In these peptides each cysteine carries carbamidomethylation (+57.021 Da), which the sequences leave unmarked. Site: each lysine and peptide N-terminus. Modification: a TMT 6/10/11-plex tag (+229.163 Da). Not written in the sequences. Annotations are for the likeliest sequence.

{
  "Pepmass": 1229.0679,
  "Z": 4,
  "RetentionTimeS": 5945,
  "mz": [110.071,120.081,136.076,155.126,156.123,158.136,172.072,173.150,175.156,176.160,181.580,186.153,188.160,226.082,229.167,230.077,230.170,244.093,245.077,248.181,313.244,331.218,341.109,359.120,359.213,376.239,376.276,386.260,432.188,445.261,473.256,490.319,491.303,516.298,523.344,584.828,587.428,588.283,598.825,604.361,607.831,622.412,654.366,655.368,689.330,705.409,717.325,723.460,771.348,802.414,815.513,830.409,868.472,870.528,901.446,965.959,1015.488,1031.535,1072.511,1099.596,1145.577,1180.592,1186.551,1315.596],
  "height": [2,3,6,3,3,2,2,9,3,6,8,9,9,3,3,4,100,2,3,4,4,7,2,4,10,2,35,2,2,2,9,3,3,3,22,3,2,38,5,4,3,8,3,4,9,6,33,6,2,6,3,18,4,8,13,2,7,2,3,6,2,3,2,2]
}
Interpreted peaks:
376.276: y1 +K
523.344: y2 +F
622.412: y3 +V
723.460: y4 +T
870.528: y5 +F
1099.596: y8 +GGD
359.213: b1 +E
473.256: b2 +N
588.283: b3 +D
717.325: b4 +E
830.409: b5 +L
901.446: b6 +A
1015.488: b7 +N
1072.511: b8 +G
1186.551: b9 +N
1315.596: b10 +E
331.218: a1
445.261: a2
689.330: a4
802.414: a5
172.072: int NG
226.082: int NE-H2O
230.077: int ND
244.093: int NE
245.077: int DE
341.109: int NDE-H2O
359.120: int NDE
120.081: immonium F
230.170: whole tag
Candidate peptides:
#1 ENDELANGNEENENDEVKKNDDEEAS[+79.9663]DGGDFTVFK - 90%
Mods: phosphorylation on S26
Chemical formula: C191[13C]16H319N48[15N]4O83P
Theoretical neutral mass: 4912.2495 Da
Precursor mass error: -1.4 ppm
Matched intensity: 73%
Taxon: Plasmodium falciparum
Observed mass: 4912.242 Da
Residues whose order the peaks leave open: E11-D27, G28-D30

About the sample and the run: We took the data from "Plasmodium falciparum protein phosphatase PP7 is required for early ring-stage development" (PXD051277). Sample: Plasmodium falciparum 3D7. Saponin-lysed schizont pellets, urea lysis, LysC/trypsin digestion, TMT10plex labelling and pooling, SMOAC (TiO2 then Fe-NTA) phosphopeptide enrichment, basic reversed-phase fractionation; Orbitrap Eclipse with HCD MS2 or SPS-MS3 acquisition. Experimental condition: strain: 3D7 DiCre PP7-HA:loxP; material: schizonts (saponin-lysed parasite pellet); medium: RPMI 1640 with Albumax II in human erythrocytes; extract: SMOAC phosphopeptide enrichment, basic reversed-phase fractionation; tmt channels: vehicle (DMSO) vs rapamycin-induced PP7 disruption, 5 each; fraction: fraction 4. Proteins were proteolysed with trypsin. Spectra were acquired by HCD fragmentation; the instrument was Orbitrap Eclipse.